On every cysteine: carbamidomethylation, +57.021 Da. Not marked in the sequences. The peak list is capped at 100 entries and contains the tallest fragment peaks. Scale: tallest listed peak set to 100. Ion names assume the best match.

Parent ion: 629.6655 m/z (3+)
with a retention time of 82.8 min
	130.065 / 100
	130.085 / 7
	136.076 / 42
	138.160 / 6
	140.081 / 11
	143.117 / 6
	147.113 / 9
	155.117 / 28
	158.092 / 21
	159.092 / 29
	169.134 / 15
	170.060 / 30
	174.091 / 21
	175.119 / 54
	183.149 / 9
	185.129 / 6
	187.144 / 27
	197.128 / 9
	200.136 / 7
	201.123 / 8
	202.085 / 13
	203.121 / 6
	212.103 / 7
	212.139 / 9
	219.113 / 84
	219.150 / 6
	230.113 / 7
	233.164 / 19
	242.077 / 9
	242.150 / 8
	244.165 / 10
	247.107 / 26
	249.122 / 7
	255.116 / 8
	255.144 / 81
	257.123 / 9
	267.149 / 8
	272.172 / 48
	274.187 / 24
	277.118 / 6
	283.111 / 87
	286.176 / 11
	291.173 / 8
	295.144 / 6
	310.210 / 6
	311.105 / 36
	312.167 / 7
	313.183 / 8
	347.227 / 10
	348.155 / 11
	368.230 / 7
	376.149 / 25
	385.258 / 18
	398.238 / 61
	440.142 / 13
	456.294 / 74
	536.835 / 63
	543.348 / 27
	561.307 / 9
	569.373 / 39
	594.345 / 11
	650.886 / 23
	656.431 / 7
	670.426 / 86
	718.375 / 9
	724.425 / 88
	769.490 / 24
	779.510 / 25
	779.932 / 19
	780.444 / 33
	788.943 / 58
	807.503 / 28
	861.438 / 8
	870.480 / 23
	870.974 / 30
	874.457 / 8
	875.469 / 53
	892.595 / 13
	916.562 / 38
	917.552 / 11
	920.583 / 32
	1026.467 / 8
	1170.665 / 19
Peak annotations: 136.076 imm(Y), 158.092 y1-NH3, 175.119 y1, 185.129 internal IA, 201.123 internal VT, 247.107 b2-CH4SO, 249.122 internal EF-CO, 255.144 y2-NH3, 272.172 y2, 277.118 internal EF, 283.111 a2, 286.176 internal TIA, 311.105 b2, 368.230 y3-NH3, 376.149 b3-CH4SO, 385.258 y3, 440.142 b3, 456.294 y4, 536.835 y9²⁺, 569.373 y5, 594.345 y10²⁺, 650.886 y11²⁺, 670.426 y6, 724.425 y12²⁺, 769.490 y7, 779.932 y13-H2O²⁺, 780.444 y13-NH3²⁺, 788.943 y13²⁺, 870.480 y14²⁺, 870.974 y14²⁺ M+1, 916.562 y8, 1170.665 y10-NH3
Sequence: M[+15.9949]YEFLDRFVTIALPR
Confidence: 99%
PTMs: oxidation on M1 | Calculated mass: 1885.9760 Da | Explained intensity: 56% | Cleavages seen: 14 of 14 | Neutral mass: 1885.975 Da | Order taken from the database: none

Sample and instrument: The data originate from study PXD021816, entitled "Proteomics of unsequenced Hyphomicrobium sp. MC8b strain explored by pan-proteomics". The sample was prepared from Hyphomicrobium sp. MC8b. Protease: trypsin. Note that the instrument was Q Exactive HF.